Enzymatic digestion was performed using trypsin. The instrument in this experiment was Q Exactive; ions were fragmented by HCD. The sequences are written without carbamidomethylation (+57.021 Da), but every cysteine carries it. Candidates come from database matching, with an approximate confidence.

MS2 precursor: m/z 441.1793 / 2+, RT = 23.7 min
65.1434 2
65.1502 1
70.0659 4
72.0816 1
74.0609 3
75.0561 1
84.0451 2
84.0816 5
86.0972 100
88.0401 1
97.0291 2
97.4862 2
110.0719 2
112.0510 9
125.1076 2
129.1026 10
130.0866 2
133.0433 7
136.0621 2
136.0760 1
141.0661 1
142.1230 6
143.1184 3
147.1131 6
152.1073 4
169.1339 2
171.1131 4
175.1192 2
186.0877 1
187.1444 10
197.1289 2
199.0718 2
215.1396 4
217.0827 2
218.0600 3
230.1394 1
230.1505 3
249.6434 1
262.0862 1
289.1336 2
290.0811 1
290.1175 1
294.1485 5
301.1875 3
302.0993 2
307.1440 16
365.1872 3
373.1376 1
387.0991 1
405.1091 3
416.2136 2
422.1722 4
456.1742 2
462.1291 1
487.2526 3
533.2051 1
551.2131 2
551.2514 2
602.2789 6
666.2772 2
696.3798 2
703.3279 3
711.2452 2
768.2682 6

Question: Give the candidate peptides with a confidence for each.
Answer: LGCEDCK
Match confidence: 99%
Other candidates: nothing close

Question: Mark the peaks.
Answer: 84.0451 = imm(E-18) | 84.0816 = imm(K-17) | 86.0972 = imm(L/I) | 88.0401 = imm(D) | 129.1026 = y1-18 | 130.0866 = y1-17 | 133.0433 = imm(C(cam)) | 143.1184 = a2 | 147.1131 = y1 | 171.1131 = b2 | 218.0600 = internal GC | 262.0862 = internal CE-28 | 289.1336 = y2-18 | 290.0811 = internal CE | 290.1175 = y2-17 | 307.1440 = y2 | 387.0991 = internal CED-18 | 405.1091 = internal CED | 422.1722 = y3 | 462.1291 = internal GCED | 533.2051 = y4-18 | 551.2131 = y4 | 711.2452 = y5 | 768.2682 = y6

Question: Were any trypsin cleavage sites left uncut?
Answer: The peptide contains none.

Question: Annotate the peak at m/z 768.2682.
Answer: Ion y6 is the peak at m/z 768.2682: the last 6 residues (GCEDCK), charge 1+.

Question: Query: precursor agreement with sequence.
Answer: The error is +2.4 ppm, given a calculated m/z of 441.1782.